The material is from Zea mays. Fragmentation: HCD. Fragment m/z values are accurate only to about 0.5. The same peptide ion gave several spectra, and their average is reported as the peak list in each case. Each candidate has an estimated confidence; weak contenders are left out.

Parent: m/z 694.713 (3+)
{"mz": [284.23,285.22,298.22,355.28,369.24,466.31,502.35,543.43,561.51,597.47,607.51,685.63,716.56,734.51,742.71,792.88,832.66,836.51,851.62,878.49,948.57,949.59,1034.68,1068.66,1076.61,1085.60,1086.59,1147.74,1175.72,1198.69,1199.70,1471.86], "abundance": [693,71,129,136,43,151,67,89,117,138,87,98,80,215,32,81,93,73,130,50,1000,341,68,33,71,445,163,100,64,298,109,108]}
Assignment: SLTVPISSVIHPGYEEVVR
Estimated confidence: high
Other contenders: none
PTMs: none
Chemical formula: C94H152N24O29
Explained intensity: 74%
Explained peaks: y4 at 502.35, y7 at 851.62, y8 at 948.57, y9 at 1085.60, y9++ at 543.43, y10 at 1198.69, y13 at 1471.86, y14++ at 792.88, y15+++ at 561.51, y3-H2O at 355.28, y9-NH3 at 1068.66, y15-H2O++ at 832.66, b3-H2O at 284.23, b12-H2O++ at 607.51, y8 isotope at 949.59, y9 isotope at 1086.59, y10 isotope at 1199.70